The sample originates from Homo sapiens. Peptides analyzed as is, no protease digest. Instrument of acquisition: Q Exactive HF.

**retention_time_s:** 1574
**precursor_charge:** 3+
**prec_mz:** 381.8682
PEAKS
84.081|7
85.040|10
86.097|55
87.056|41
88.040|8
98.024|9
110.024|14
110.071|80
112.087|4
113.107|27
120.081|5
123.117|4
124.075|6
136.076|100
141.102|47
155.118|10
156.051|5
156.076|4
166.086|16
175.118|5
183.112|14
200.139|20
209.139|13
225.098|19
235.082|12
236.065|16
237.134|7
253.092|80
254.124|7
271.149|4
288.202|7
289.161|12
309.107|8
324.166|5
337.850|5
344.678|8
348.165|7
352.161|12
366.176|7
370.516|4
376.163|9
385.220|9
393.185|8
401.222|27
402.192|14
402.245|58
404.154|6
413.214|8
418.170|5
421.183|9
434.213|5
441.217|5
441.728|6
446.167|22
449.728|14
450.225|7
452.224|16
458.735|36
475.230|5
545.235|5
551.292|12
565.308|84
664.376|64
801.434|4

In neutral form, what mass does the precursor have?
The value is 1142.583 Da, the product of (m/z − 1.00728) and 3.

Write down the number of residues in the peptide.
9 residues long.

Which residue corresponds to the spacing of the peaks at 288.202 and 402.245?
It works out to 114.043, which fits asparagine (N) (residue mass 114.043).

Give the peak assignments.
288.20 -> y2 | 402.25 -> y3 | 565.31 -> y4 | 664.38 -> y5 | 801.43 -> y6 | 401.22 -> y6++ | 458.74 -> y7++ | 385.22 -> y3-NH3 | 449.73 -> y7-H2O++ | 450.23 -> y7-NH3++ | 87.06 -> a1 | 200.14 -> a2 | 209.14 -> int(HV-CO) | 225.10 -> int(DH-CO) | 237.13 -> int(HV) | 253.09 -> int(DH) | 271.15 -> int(NR) | 352.16 -> int(DHV) | 366.18 -> int(LDH) | 434.21 -> int(YNR) | 86.10 -> Imm-L/I | 88.04 -> Imm-D | 110.07 -> Imm-H | 112.09 -> Imm-R-NH3 | 136.08 -> Imm-Y

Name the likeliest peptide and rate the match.
NLDHVYNRL - secure